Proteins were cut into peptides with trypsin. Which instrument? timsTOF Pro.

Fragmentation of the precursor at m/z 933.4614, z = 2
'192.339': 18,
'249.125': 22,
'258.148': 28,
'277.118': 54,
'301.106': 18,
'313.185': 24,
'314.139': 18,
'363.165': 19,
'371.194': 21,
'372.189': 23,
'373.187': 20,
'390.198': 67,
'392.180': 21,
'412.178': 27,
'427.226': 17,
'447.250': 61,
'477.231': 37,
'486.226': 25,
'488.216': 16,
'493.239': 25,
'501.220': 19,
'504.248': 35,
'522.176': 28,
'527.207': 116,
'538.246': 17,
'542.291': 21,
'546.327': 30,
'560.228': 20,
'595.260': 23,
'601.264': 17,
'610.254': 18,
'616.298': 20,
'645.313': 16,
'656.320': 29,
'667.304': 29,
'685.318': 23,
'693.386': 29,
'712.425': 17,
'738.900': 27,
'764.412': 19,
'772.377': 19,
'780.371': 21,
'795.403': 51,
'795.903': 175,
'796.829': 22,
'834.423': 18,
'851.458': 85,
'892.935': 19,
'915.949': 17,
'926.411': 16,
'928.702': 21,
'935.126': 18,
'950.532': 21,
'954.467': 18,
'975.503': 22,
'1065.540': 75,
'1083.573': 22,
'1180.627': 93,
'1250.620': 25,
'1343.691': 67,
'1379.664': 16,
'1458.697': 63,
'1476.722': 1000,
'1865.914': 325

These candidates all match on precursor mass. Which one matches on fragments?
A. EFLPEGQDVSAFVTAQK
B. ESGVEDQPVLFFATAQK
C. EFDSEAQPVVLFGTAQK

A, sequence EFLPEGQDVSAFVTAQK.

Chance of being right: 99%
Ions assigned: 447.250 = y4, 546.327 = y5 +V, 693.386 = y6 +F, 764.412 = y7 +A, 851.458 = y8 +S, 950.532 = y9 +V, 1065.540 = y10 +D, 1250.620 = y12 +GQ, 1379.664 = y13 +E, 1476.722 = y14 +P, 795.403 = y15 2+ +L, 277.118 = b2 +EF, 390.198 = b3 +L, 616.298 = b5 +PE, 258.148 = y2-NH3, 834.423 = y8-NH3, 1458.697 = y14-H2O, 372.189 = b3-H2O, 249.125 = a2, 1865.914 = p, 412.178 = int PEGQ, 527.207 = int PEGQD